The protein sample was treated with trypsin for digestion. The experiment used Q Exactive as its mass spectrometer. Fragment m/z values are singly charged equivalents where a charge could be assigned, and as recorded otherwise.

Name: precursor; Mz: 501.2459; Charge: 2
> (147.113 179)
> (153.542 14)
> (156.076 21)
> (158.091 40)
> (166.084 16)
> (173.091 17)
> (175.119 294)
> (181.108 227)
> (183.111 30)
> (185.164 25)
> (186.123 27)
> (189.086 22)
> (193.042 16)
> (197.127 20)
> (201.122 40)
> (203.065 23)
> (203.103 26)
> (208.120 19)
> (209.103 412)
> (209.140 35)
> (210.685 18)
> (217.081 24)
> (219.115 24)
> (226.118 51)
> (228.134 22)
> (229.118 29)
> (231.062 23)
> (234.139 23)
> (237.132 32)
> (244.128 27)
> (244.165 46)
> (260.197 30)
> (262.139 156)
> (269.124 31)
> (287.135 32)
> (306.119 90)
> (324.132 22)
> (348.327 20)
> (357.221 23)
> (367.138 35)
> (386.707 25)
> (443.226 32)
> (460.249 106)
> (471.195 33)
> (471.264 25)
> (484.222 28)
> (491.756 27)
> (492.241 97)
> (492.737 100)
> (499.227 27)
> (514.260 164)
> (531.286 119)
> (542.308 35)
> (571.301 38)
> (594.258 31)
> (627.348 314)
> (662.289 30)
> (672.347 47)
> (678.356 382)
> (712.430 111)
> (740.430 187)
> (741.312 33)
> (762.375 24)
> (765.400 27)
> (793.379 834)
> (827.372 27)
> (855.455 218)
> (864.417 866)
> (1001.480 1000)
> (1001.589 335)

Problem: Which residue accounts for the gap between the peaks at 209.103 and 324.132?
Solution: The residue mass of aspartate (D) is 115.027, which matches the gap of 115.029.

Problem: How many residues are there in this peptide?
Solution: It has 9 residues.

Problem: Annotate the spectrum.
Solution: 158.091 y1-NH3, 175.119 y1, 181.108 a2, 201.122 internal VE-CO, 209.103 b2, 228.134 internal AGV, 229.118 internal VE, 287.135 y2-NH3, 306.119 b3-H2O, 324.132 b3, 443.226 y4-NH3, 460.249 y4, 471.195 b4, 492.241 prec-H2O 2+, 514.260 y5-NH3, 531.286 y5, 678.356 y6, 793.379 y7, 827.372 b8, 864.417 y8, 1001.480 prec

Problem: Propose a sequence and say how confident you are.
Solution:
* HADFAGVER, 0.99

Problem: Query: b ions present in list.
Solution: b2, b3, b4 and b8.

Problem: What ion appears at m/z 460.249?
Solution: m/z 460.249: y4, the last 4 residues (GVER), charge 1+.

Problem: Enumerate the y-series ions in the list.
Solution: y1, y4, y5, y6, y7 and y8.